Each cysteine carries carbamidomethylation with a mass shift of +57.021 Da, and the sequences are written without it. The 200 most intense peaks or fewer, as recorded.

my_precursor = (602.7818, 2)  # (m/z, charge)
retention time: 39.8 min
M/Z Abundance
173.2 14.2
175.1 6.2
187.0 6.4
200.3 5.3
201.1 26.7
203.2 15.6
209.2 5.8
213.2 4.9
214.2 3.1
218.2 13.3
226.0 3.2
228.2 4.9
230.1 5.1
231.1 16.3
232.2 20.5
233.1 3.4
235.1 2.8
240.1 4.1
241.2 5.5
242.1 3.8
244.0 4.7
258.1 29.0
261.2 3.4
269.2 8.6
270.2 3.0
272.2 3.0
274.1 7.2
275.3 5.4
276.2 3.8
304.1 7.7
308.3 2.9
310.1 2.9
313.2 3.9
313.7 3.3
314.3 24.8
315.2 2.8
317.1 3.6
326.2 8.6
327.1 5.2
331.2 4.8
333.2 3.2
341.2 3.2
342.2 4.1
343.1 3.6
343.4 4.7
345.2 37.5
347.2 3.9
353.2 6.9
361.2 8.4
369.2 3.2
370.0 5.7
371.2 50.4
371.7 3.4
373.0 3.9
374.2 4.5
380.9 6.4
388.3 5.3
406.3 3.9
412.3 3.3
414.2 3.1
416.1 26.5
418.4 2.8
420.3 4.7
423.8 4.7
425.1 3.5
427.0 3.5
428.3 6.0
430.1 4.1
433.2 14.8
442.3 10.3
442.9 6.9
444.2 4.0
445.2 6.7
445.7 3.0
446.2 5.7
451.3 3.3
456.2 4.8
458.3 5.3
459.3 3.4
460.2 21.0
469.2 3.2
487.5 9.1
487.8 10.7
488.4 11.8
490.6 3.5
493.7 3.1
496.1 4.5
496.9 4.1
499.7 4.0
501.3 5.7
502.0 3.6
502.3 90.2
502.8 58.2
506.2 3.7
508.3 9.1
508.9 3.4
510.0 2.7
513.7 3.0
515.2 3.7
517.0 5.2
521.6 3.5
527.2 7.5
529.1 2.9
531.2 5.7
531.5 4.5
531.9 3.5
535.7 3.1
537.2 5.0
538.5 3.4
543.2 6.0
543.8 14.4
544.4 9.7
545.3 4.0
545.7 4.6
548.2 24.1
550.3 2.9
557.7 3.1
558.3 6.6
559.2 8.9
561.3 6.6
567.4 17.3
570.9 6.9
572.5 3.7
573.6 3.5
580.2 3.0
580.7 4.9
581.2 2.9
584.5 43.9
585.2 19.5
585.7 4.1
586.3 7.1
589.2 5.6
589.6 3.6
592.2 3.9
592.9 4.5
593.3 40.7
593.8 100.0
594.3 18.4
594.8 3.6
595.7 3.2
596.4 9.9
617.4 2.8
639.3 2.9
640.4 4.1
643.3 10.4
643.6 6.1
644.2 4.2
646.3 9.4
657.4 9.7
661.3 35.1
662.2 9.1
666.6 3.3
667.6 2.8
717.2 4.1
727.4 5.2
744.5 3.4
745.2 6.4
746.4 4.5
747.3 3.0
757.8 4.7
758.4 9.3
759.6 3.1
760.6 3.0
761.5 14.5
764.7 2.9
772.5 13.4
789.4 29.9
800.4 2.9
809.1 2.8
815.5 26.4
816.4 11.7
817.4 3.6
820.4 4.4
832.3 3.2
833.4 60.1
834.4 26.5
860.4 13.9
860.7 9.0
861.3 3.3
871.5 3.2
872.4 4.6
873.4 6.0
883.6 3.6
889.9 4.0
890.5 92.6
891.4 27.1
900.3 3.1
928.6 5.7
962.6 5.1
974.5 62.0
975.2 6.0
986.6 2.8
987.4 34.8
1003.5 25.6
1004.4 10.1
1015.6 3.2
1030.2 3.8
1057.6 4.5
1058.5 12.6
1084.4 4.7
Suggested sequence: MVNAQLDEER (0.99)
PTMs: none | Calculated mass: 1203.5554 Da | Share of listed intensity explained: 23% | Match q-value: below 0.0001 | Protein match: Insulin-degrading enzyme (AB1Y20_006018, A0AB34J1H0) | Species: Prymnesium parvum | Residues whose order the peaks leave open: M1-V2
Assignments:
175.1: y(1)
203.2: a(2)
231.1: b(2)
304.1: y(2)
345.2: b(3)
416.1: b(4)
433.2: y(3)
487.8: y(8)++
544.4: b(5)
545.3: b(5) isotope
548.2: y(4)
593.8: prec-H2O++
643.3: y(5)-H2O
657.4: b(6)
661.3: y(5)
662.2: y(5) isotope
772.5: b(7)
789.4: y(6)
860.4: y(7)
974.5: y(8)

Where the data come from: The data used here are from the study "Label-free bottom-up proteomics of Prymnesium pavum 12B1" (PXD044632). Biological source: Prymnesium parvum. Sample conditions: strain: 12B1; material: lyophilized cell pellet; extract: tryptic peptides (urea/SDS lysate). Digestion of the proteins employed trypsin. These are CID spectra acquired on Orbitrap Fusion. Low-resolution MS/MS; allow 0.5 m/z on fragment masses.